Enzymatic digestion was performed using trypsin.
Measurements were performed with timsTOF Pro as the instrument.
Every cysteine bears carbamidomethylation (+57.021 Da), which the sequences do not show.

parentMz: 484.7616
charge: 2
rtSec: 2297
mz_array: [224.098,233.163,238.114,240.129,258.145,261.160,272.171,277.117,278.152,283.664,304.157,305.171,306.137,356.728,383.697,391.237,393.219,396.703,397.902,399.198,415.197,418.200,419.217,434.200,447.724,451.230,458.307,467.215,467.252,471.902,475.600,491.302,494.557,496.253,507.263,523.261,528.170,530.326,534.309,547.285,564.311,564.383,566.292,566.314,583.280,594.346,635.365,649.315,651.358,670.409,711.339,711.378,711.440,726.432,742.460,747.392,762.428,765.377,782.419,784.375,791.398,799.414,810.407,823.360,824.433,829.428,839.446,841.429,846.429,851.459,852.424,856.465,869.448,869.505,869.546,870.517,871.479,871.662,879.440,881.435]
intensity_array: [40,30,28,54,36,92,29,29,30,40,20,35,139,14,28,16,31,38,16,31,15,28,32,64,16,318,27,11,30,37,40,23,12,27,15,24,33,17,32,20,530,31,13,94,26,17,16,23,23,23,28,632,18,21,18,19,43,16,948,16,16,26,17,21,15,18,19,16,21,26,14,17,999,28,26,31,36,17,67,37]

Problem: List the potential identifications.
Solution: VSAFLFER (near certain)

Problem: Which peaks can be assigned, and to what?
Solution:
  233.16 internal FL-CO
  258.15 b3
  261.16 internal FL
  277.12 internal FE
  304.16 y2
  434.20 y3-NH3
  451.23 y3
  547.29 y4-NH3
  564.31 y4
  711.38 y5
  782.42 y6
  852.42 y7-NH3
  869.45 y7

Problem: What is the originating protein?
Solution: Formyltetrahydrofolate deformylase (purU, A0A0H3CE68), residues 17 to 24.